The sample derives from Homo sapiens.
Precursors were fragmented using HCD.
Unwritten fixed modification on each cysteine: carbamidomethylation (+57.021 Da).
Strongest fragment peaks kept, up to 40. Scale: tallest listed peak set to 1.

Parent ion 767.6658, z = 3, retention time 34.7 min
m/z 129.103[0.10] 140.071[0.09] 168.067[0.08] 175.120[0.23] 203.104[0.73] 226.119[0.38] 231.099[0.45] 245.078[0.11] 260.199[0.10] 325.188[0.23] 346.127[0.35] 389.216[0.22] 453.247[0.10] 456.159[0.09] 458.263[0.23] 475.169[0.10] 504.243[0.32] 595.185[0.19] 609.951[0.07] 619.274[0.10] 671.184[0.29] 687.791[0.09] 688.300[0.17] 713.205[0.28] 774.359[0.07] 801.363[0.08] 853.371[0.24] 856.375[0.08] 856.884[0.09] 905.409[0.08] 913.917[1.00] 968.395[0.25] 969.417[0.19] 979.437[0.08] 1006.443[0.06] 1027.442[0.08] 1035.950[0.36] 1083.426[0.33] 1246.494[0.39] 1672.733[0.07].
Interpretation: TEDEPQVQKYDDSFDDVDR
Assignment confidence: very high
Calculated mass: 2299.9717 Da
Precursor mass error: +1.7 ppm
Explained intensity: 76%
Cleavages seen: 14 of 18
Species: Homo sapiens
Observed mass: 2299.976 Da
Order not fixed by the main ion series: T1-E2, P5-Q6, V7-Q8, S13-F14
Fragment annotation: 175.12 -> y(1) | 389.22 -> y(3) | 504.24 -> y(4) | 619.27 -> y(5) | 853.37 -> y(7) | 968.40 -> y(8) | 1083.43 -> y(9) | 1246.49 -> y(10) | 687.79 -> y(11)^2 | 801.36 -> y(13)^2 | 913.92 -> y(15)^2 | 1035.95 -> y(17)^2 | 231.10 -> b(2) | 346.13 -> b(3) | 475.17 -> b(4) | 1006.44 -> b(17)^2 | 856.38 -> y(14)-H2O^2 | 856.88 -> y(14)-NH3^2 | 905.41 -> y(15)-NH3^2 | 1027.44 -> y(17)-NH3^2 | 203.10 -> a(2) | 226.12 -> int. PQ | 245.08 -> int. ED | 325.19 -> int. PQV | 453.25 -> int. PQVQ